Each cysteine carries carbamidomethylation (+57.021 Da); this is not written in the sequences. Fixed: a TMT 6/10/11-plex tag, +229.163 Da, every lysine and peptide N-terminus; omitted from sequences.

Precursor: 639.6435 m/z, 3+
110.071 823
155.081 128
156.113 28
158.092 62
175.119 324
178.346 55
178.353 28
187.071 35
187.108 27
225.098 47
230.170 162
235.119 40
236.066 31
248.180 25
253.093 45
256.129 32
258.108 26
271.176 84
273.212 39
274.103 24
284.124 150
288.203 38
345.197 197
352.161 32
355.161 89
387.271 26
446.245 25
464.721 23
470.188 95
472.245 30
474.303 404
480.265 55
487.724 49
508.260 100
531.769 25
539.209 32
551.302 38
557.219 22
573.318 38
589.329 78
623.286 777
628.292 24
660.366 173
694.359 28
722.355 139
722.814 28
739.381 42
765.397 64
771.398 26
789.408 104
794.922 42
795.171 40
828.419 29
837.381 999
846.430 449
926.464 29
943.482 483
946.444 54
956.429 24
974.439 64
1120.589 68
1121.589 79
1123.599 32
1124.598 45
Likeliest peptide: DYDVDHPGEADSVLR
ID confidence: 99%
Elemental formula: C79[13C]4H126N21[15N]O30; Error: -1.5 ppm; Explained intensity: 88%; Bonds covered: 14 of 14; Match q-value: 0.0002; From protein: SURP and G-patch domain-containing protein 2 (SUGP2, Q8IX01); Protein positions: 190-204; Precursor neutral mass: 1915.909 Da; Order taken from the database: none
Fragment assignments:
110.071 823 Imm-H
155.081 128 int PG
156.113 28 unknown
158.092 62 y1-NH3
175.119 324 y1
178.346 55 unknown
178.353 28 unknown
187.071 35 int GE
187.108 27 int SV
225.098 47 int DH-CO
230.170 162 whole tag
235.119 40 int HP
236.066 31 unknown
248.180 25 unknown
253.093 45 int DH
256.129 32 unknown
258.108 26 int GEA
271.176 84 y2-NH3
273.212 39 unknown
274.103 24 int ADS
284.124 150 int PGE
288.203 38 y2
345.197 197 b1
352.161 32 int VDH
355.161 89 int PGEA
387.271 26 y3
446.245 25 unknown
464.721 23 unknown
470.188 95 int PGEAD
472.245 30 y9++
474.303 404 y4
480.265 55 a2
487.724 49 b6++
508.260 100 b2
531.769 25 y10-H2O++
539.209 32 unknown
551.302 38 unknown
557.219 22 int PGEADS
573.318 38 unknown
589.329 78 y5
623.286 777 b3
628.292 24 unknown
660.366 173 y6
694.359 28 a4
722.355 139 b4
722.814 28 unknown
739.381 42 unknown
765.397 64 unknown
771.398 26 y7-H2O
789.408 104 y7
794.922 42 unknown
795.171 40 unknown
828.419 29 y8-H2O
837.381 999 b5
846.430 449 y8
926.464 29 y9-NH3
943.482 483 y9
946.444 54 a6
956.429 24 b6-H2O
974.439 64 b6
1120.589 68 unknown
1121.589 79 unknown
1123.599 32 unknown
1124.598 45 unknown

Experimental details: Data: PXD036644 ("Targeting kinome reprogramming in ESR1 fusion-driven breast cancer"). Species in the dataset: Homo sapiens and Mus musculus. Sample details: material: patient-derived xenograft tumor; clinical group: ER-positive breast cancer; fraction: 04. Enzyme: trypsin. How were the spectra acquired? On LTQ Orbitrap, using HCD.